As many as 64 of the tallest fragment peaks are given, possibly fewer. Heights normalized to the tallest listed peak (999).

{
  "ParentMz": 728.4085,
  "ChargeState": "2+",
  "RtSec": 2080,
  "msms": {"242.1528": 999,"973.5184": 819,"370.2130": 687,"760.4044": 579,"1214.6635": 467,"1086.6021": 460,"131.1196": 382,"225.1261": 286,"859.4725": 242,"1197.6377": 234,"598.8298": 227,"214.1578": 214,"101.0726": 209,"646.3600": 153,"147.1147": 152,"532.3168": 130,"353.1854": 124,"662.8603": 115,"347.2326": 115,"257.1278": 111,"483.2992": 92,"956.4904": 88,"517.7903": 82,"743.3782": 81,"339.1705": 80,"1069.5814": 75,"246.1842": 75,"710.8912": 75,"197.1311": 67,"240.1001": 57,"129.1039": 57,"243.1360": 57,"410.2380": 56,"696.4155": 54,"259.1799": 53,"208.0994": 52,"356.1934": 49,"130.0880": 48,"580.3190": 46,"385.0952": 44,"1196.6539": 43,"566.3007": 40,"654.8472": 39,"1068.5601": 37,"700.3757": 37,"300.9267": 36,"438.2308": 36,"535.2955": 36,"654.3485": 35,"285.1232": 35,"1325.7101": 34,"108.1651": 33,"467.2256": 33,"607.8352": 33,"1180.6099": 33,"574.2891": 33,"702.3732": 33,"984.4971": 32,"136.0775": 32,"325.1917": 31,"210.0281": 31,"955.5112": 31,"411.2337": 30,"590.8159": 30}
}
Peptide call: LQQINVNNGQTVK
Probability correct: 0.99
Monoisotopic mass: 1454.7841 Da | Precursor mass error: +12.6 ppm | Intensity explained: 80% | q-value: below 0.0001 | Taxon: Leuconostoc gelidum | Measured neutral mass: 1454.802 Da | Residues the ladder does not order: L1-Q2, G9-Q10
Matched peaks: 147.1147 -> y1; 246.1842 -> y2; 347.2326 -> y3; 532.3168 -> y5; 646.3600 -> y6; 760.4044 -> y7; 859.4725 -> y8; 973.5184 -> y9; 1086.6021 -> y10; 1214.6635 -> y11; 607.8352 -> y11++; 242.1528 -> b2; 370.2130 -> b3; 483.2992 -> b4; 696.4155 -> b6; 129.1039 -> y1-H2O; 130.0880 -> y1-NH3; 743.3782 -> y7-NH3; 955.5112 -> y9-H2O; 956.4904 -> y9-NH3; 1069.5814 -> y10-NH3; 535.2955 -> y10-NH3++; 1196.6539 -> y11-H2O; 1197.6377 -> y11-NH3; 598.8298 -> y11-H2O++; 662.8603 -> y12-H2O++; 225.1261 -> b2-NH3; 353.1854 -> b3-NH3; 580.3190 -> b5-NH3; 214.1578 -> a2; 257.1278 -> int(QQ); 101.0726 -> immonium Q

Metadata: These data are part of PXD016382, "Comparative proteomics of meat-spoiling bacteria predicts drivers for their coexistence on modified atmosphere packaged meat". Sample details: material: bacterial cells; medium: meat simulation medium; time: exponential growth phase. Digestion of the proteins employed trypsin. Measured on Q Exactive HF-X (HCD).